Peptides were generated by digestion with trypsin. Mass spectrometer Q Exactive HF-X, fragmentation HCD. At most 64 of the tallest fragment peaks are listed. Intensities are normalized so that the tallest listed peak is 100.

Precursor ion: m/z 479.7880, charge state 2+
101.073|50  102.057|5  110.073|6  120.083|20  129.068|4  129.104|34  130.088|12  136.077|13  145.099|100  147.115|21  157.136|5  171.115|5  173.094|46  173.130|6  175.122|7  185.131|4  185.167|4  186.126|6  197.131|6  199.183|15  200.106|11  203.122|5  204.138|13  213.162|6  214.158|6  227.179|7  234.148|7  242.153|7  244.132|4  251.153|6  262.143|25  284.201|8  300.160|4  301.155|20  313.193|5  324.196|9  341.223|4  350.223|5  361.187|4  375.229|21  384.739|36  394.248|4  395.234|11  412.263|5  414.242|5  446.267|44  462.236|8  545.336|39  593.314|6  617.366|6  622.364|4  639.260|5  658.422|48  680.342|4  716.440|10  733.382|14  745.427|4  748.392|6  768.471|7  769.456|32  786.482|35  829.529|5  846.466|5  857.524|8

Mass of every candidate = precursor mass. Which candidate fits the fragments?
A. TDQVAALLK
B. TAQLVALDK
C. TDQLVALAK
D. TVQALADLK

B, peptide TAQLVALDK. Ion types: b and y; matched: 2 for A, 11 for B, 2 for C and 4 for D.

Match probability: 99%
Peak annotations: y1 147.115, y2 262.143, y3 375.229, y4 446.267, y5 545.336, y6 658.422, y7 786.482, y8 857.524, b2 173.094, b3 301.155, b4 414.242, y1-H2O 129.104, y1-NH3 130.088, y2-H2O 244.132, y7-H2O 768.471, y7-NH3 769.456, y7-H2O²⁺ 384.739, a2 145.099, internal-AL-CO 157.136, internal-VA 171.115, internal-AL 185.131, internal-LV-CO 185.167, internal-AQ 200.106, internal-LV 213.162, internal-QL-CO 214.158, internal-QL 242.153, internal-LVA 284.201, internal-ALD 300.160, internal-AQL 313.193, internal-QLV 341.223, internal-AQLV 412.263, imm Q 101.073